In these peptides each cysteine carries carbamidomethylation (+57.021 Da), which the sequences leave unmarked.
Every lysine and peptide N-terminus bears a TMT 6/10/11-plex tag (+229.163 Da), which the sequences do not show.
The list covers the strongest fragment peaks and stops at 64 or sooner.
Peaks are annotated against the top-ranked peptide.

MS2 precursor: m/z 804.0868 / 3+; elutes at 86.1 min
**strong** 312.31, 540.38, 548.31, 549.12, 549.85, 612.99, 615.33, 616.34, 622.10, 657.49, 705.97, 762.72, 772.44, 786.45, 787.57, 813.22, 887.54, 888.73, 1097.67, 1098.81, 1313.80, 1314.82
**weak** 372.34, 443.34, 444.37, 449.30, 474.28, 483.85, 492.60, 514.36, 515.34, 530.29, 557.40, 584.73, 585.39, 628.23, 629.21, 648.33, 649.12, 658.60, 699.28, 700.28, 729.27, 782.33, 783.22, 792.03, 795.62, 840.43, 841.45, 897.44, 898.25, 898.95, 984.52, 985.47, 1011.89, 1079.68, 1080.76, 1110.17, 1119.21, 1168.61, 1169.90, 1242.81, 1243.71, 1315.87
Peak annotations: {"372.34": "b2", "444.37": "y9²⁺", "514.36": "b4", "515.34": "b4 iso1", "540.38": "y11-H2O²⁺", "549.12": "y11²⁺", "612.99": "b11-H2O²⁺", "615.33": "b5", "616.34": "b5 iso1", "622.10": "b11²⁺", "648.33": "b12-H2O²⁺", "657.49": "b12²⁺", "705.97": "b13²⁺", "762.72": "b14²⁺", "786.45": "y8", "787.57": "y8 iso1", "813.22": "b15²⁺", "840.43": "b7", "841.45": "b7 iso1", "887.54": "y9", "888.73": "y9 iso1", "897.44": "b8", "984.52": "b9 or y20²⁺", "1079.68": "y11-H2O", "1080.76": "y11-H2O iso1", "1097.67": "y11", "1168.61": "y12", "1242.81": "b11", "1243.71": "b11 iso1", "1313.80": "b12", "1314.82": "b12 iso1"}
Top hit: AAAATPQGSEEAPLTPGDGATLR
Confidence: 99%
Other contenders: none
Modified residues: only the fixed ones
Chemical formula: C99[13C]4H169N28[15N]O37
Precursor mass error: +1.9 ppm
Cleavages seen: 10 of 22
From protein: ATP-dependent RNA helicase DOB1 (PAPYR_3085, A0ABQ8UNS2)
Protein positions: 730-752
Taxon: Paratrimastix pyriformis
Precursor neutral mass: 2409.239 Da

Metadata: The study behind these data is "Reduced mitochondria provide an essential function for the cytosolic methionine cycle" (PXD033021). The biological material was derived from Paratrimastix pyriformis. The protease used was trypsin. Fragmentation: CID; instrument: Orbitrap Fusion. Expect fragment mass errors of up to 0.5 m/z.